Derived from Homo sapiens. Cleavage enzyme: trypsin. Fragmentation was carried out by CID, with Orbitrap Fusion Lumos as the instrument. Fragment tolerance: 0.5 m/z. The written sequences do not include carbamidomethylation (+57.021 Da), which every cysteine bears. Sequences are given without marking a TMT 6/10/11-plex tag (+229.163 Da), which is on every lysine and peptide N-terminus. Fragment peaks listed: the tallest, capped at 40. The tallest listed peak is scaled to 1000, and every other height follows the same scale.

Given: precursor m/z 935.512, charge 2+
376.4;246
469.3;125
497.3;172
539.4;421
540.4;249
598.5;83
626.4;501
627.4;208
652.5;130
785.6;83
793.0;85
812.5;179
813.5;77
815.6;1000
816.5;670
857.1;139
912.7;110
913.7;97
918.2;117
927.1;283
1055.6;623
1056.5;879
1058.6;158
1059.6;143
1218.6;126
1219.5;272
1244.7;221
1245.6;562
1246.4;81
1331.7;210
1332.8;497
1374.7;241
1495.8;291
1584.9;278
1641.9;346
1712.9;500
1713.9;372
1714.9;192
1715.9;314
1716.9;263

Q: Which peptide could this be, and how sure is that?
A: GPLEWQDYIYK
Confidence: confident

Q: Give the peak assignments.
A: y1+ (376.4), y2+ (539.4), y3+ (652.5), y4+ (815.6), y6+ (1058.6), y7+ (1244.7), b3+ (497.3), b4+ (626.4), b5+ (812.5), b7+ (1055.6), b8+ (1218.6), b9+ (1331.7), a3+ (469.3), a4+ (598.5), b4+ isotope (627.4), b5+ isotope (813.5), y4+ isotope (816.5)

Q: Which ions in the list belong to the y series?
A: y1, y2, y3, y4, y6 and y7.

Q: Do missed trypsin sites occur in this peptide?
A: There are none.

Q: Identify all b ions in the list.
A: b3, b4, b5, b7, b8 and b9.

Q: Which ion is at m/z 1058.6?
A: You are looking at y6+ at m/z 1058.6, which corresponds to the last 6 residues (QDYIYK), charge 1+.